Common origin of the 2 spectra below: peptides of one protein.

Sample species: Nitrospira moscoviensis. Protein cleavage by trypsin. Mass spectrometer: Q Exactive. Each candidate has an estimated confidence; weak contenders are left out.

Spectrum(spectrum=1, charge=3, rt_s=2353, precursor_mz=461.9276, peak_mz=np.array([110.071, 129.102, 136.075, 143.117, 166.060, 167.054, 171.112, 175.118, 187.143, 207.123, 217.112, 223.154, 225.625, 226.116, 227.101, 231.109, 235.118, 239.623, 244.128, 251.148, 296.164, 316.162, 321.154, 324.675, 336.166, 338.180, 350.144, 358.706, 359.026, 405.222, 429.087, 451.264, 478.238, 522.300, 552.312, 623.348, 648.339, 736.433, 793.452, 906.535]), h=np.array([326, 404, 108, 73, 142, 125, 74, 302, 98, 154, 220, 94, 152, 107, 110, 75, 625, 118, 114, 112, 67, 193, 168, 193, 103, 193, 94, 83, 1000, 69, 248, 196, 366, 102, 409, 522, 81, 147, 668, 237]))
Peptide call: KDPHLGLATIYR
Confidence in the match: 99%
Fragment annotation: 793.452 = y(7), 235.118 = PH internal, 623.348 = y(5), 552.312 = y(4), 478.238 = b(4), 110.071 = imm(H), 175.118 = y(1), 906.535 = y(8), 451.264 = y(3), 324.675 = b(6) 2+, 338.180 = y(2), 316.162 = b(6)-NH3 2+, 321.154 = y(2)-NH3, 207.123 = PH-CO internal, 736.433 = y(6), 239.623 = b(4) 2+, 244.128 = b(2), 251.148 = HL internal, 227.101 = b(2)-NH3, 136.075 = imm(Y), 226.116 = b(2)-H2O, 522.300 = y(9) 2+, 223.154 = HL-CO internal, 350.144 = DPH internal, 648.339 = b(6), 231.109 = b(4)-NH3 2+, 171.112 = LG internal, 143.117 = LG-CO internal, 405.222 = PHLG internal, 296.164 = b(5) 2+

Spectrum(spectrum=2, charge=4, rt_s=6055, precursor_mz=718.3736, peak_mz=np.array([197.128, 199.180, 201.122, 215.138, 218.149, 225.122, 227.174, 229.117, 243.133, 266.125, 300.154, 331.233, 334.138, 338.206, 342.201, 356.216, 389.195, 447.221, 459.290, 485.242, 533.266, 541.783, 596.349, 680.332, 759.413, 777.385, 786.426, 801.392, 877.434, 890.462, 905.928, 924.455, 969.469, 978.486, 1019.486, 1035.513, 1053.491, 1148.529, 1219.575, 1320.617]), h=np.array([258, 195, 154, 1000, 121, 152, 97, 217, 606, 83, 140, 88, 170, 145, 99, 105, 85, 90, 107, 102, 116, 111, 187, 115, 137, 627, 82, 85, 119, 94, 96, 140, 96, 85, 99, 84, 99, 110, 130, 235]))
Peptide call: ELILDAFLKQEHITAEEMYHQLAK
Confidence in the match: 99%
Fragment annotation: 215.138 = a(2), 243.133 = b(2), 1320.617 = y(11), 229.117 = LD internal, 199.180 = LI-CO internal, 596.349 = y(5), 334.138 = DAF internal, 201.122 = y(2)-NH3, 225.122 = b(2)-H2O, 338.206 = b(3)-H2O, 300.154 = LDA internal, 759.413 = y(6), 1219.575 = y(10), 218.149 = y(2), 1148.529 = y(9), 459.290 = y(4), 356.216 = b(3), 342.201 = ILD internal, 1019.486 = y(8), 227.174 = LI internal, 905.928 = y(15)-NH3 2+, 969.469 = y(16)-H2O 2+, 890.462 = y(7), 447.221 = LDAF internal, 331.233 = y(3), 801.392 = y(20) 3+, 978.486 = y(16) 2+, 266.125 = HQ internal

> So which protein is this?
Ferric uptake regulation protein (fur, A0A0K2G8T7).

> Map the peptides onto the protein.
ELILDAFLKQEHITAEEMYHQLAK (27-50), KDPHLGLATIYR (51-62).

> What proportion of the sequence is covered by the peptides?
They cover 36 of 143 residues (25%).